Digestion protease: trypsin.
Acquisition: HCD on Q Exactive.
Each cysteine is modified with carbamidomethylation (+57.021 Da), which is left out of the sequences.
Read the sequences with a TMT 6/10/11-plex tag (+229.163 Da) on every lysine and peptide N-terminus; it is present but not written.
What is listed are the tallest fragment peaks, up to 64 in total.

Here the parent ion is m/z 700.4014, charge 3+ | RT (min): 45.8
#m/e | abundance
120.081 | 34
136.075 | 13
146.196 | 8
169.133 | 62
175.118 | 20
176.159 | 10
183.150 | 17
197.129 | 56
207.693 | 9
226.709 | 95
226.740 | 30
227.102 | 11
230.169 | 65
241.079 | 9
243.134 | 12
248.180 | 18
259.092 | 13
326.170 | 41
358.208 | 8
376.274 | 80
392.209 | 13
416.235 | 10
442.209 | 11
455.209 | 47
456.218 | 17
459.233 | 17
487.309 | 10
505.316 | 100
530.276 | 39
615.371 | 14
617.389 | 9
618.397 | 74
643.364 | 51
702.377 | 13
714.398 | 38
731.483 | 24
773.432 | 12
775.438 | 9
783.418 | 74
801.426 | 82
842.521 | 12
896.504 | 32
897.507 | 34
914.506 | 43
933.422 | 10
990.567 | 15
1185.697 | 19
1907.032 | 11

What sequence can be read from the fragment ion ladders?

The precursor at m/z 700.4014 with charge 3+ has a neutral mass of 2098.182 Da.

Beginning at water plus a proton (19.018), read the y ions from the C-terminus:
y1 376.274: +357.256 = K(+229.16)
y2 505.316: +129.042 = E
y3 618.397: +113.081 = L/I
y4 731.483: +113.086 = L/I
y? 1185.697: +454.214 = an open gap
Gap between the last y ion and the whole peptide (MH+): 913.49 = an open gap

The b series goes from the N-terminus, and its starting value is a proton (1.007):
b? 416.235: +415.228 = tentatively W, or A + D, or E + G, after taking off the terminal +229.16, order unknown
b? 530.276: +114.041 = N
b? 643.364: +113.088 = L/I
b? 714.398: +71.034 = A
b? 801.426: +87.028 = S
b? 914.506: +113.080 = L/I

These steps get as far as [415.228]NLASL[454.214]LLEK, leaving the gaps open. Leu and Ile weigh the same, so both are written L.

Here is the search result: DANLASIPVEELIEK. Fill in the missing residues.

Gap 415.228 -> [TMT6plex]-DA (415.227)
Gap 454.214 -> PVEE (454.206)
The whole peptide comes to 2098.193 Da, against 2098.182 measured.

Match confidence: 0.99
What each peak is: 376.274 y1 +K; 505.316 y2 +E; 618.397 y3 +I; 731.483 y4 +L; 1185.697 y8; 416.235 b2 +DA; 530.276 b3 +N; 643.364 b4 +L; 714.398 b5 +A; 801.426 b6 +S; 914.506 b7 +I; 487.309 y2-H2O; 783.418 b6-H2O; 896.504 b7-H2O; 615.371 a4; 773.432 a6; 169.133 internal PV-CO; 197.129 internal PV; 241.079 internal EE-H2O; 243.134 internal EL; 259.092 internal EE; 326.170 internal PVE; 455.209 internal PVEE; 230.169 whole tag; 456.218 internal PVEE M+1; 897.507 b7-H2O M+1